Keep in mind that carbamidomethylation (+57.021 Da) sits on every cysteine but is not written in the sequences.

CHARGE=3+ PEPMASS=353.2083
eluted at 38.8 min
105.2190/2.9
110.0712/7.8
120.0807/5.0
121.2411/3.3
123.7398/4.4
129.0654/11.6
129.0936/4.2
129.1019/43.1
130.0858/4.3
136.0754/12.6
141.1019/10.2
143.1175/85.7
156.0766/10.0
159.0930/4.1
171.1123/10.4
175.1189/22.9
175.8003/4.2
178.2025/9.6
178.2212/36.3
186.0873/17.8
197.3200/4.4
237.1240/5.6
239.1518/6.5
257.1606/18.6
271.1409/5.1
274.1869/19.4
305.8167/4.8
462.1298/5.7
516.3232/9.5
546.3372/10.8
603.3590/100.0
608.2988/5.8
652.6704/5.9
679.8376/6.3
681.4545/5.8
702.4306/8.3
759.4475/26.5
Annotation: 129.0654 [int GA], 143.1175 [a(2)], 171.1123 [b(2)], 175.1189 [y(1)], 186.0873 [int GAG], 257.1606 [y(2)-NH3], 274.1869 [y(2)], 516.3232 [y(3)], 603.3590 [y(4)], 702.4306 [y(5)], 759.4475 [y(6)]
Putative peptide: GLGAGVSK(gg)VR
Conf.: 0.99
Elemental formula: C44H80N16O14
Theoretical neutral mass: 1056.6040 Da
Error: -0.9 ppm
Explained intensity: 59%
Cleavages seen: 7 of 9
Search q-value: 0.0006
Precursor neutral mass: 1056.603 Da
Residues the ladder does not order: G1-L2, G3-A4

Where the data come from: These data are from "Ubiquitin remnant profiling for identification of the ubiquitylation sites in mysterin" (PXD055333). Taxon: Homo sapiens. Sample conditions: strain: HEK293T; material: cells; genotype: mysterin RING finger mutant (H4014N) overexpression; extract: K-ε-GG ubiquitin remnant peptide enrichment. For digestion, trypsin was used. For these measurements the instrument was Orbitrap Fusion Lumos and fragmentation was done by HCD.